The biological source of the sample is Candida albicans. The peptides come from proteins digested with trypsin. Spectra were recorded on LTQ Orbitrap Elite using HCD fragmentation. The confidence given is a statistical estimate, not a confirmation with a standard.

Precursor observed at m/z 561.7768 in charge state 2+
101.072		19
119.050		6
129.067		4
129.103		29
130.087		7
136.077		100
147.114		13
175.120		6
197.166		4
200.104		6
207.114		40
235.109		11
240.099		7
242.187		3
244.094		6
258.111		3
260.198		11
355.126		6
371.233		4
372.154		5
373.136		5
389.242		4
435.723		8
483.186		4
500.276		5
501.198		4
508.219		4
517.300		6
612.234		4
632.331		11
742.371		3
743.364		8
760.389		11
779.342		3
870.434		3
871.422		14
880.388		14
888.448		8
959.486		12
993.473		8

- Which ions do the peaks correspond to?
  147.114 y1 +K | 260.198 y2 +L | 389.242 y3 +E | 517.300 y4 +Q | 632.331 y5 +D | 760.389 y6 +Q | 888.448 y7 +Q | 959.486 y8 +A | 235.109 b2 +YA | 129.103 y1-H2O | 130.087 y1-NH3 | 242.187 y2-H2O | 371.233 y3-H2O | 500.276 y4-NH3 | 742.371 y6-H2O | 743.364 y6-NH3 | 870.434 y7-H2O | 871.422 y7-NH3 | 435.723 y7-H2O^2 | 207.114 a2 | 200.104 int(AQ) | 240.099 int(QE-H2O) | 244.094 int(QD) | 258.111 int(QE) | 355.126 int(DQE-H2O) | 372.154 int(QQD) | 373.136 int(DQE) | 501.198 int(QDQE) | 101.072 immonium Q | 136.077 immonium Y

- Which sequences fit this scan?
  YAQQDQELK
Reliability: 99%

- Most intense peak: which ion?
  m/z: 136.077 | Ion: immonium Y | Description: the immonium ion of tyrosine